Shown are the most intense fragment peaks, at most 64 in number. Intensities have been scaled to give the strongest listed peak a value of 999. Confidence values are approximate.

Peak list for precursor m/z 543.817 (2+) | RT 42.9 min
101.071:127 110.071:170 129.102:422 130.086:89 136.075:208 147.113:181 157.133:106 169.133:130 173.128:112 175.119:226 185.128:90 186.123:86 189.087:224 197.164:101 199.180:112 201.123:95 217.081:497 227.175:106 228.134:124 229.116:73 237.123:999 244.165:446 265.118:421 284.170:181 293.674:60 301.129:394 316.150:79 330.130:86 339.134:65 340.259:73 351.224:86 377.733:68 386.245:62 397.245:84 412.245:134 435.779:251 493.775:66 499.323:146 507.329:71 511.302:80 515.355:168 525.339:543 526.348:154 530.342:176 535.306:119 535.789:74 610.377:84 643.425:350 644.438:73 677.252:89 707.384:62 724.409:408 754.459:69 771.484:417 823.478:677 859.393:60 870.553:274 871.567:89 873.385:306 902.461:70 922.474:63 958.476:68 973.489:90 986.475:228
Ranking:
#1 SEVQLNIKR (prob. 0.99)
Calculated mass: 1085.6193 Da
Backbone bonds with an ion: 5 of 8
Stretches of unproven order: S1-E2, N6-K8
Peak labels: y1 = 175.119; y4 = 530.342; y5 = 643.425; y6 = 771.484; y6++ = 386.245; y7 = 870.553; y7++ = 435.779; b2 = 217.081; b3 = 316.150; y6-NH3 = 754.459; y6-NH3++ = 377.733; a2 = 189.087; parent-NH3++ = 535.306; imm(Q) = 101.071

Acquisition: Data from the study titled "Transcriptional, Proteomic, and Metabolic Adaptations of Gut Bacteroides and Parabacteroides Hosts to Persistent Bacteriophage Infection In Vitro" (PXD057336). Protease used: trypsin. Spectra were acquired by HCD fragmentation; the instrument was Orbitrap Exploris 480.